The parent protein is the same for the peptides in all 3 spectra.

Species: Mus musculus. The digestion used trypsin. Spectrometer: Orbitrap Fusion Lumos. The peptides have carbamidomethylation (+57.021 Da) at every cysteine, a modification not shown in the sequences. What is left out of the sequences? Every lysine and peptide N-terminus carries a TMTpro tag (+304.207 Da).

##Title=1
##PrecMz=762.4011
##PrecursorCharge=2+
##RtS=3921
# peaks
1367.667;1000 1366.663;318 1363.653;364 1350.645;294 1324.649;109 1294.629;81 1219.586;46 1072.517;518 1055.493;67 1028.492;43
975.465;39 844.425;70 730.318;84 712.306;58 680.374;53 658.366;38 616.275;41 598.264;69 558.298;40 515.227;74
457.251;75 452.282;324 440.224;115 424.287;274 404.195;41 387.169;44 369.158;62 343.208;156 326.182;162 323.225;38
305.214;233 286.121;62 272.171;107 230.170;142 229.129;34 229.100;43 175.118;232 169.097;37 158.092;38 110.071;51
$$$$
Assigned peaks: 158.092: y1-NH3; 175.118: y1; 229.129: y2-NH3; 286.121: int PMG; 305.214: intact tag; 326.182: y3-NH3; 343.208: y3; 387.169: int PMGT; 424.287: a1; 440.224: y4-NH3; 452.282: b1; 457.251: y4; 515.227: int PMGTQ; 558.298: y5; 616.275: int PMGTQT; 680.374: b3; 844.425: y8; 975.465: y9; 1055.493: y10-NH3; 1072.517: y10
Matches:
- FPMGTQTNPAR (prob. 99%)

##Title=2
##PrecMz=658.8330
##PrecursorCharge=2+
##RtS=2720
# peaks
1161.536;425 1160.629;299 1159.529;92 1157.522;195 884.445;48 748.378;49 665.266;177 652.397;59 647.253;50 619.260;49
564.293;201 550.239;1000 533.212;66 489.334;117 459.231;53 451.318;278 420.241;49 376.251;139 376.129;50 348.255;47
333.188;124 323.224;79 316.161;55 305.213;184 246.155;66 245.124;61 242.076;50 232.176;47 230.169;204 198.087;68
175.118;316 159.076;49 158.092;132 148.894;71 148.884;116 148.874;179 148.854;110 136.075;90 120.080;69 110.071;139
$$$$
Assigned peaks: 136.075: immonium Y; 158.092: y1-NH3; 159.076: int AS; 175.118: y1; 245.124: y2-NH3; 305.213: intact tag; 316.161: y3-NH3; 333.188: y3; 348.255: a1; 376.129: int GCAS; 376.251: b1; 489.334: b2; 533.212: y5-NH3; 550.239: y5; 647.253: y6-H2O; 652.397: b3; 665.266: y6
Matches:
- ALYDGCASR (prob. 99%)

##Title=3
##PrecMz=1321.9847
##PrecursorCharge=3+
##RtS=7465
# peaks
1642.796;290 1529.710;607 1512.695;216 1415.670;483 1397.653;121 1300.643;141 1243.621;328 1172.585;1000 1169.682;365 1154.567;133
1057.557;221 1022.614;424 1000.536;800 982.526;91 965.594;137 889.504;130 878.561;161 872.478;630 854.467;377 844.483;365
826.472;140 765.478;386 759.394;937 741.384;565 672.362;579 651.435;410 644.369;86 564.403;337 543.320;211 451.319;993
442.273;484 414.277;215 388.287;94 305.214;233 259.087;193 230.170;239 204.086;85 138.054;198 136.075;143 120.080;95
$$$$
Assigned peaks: 120.080: immonium F; 136.075: immonium Y; 305.214: intact tag; 414.277: a1; 442.273: b1; 451.319: y1; 543.320: b2; 564.403: y2; 644.369: a3; 651.435: y3; 672.362: b3; 741.384: b4-H2O; 759.394: b4; 765.478: y4; 844.483: a5; 854.467: b5-H2O; 872.478: b5; 878.561: y5; 965.594: y6; 982.526: b6-H2O; 1000.536: b6; 1022.614: y7; 1057.557: b7; 1154.567: b8-H2O; 1169.682: y8; 1172.585: b8; 1243.621: b9; 1300.643: b10; 1397.653: b11-H2O; 1415.670: b11; 1512.695: b12-NH3; 1529.710: b12; 1642.796: b13
Matches:
- HTESIQGDAGDNILDYSDGMEEIFGSLNSLK (prob. 99%)

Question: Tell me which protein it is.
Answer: Collagen alpha-1(XI) chain (Col11a1, Q61245).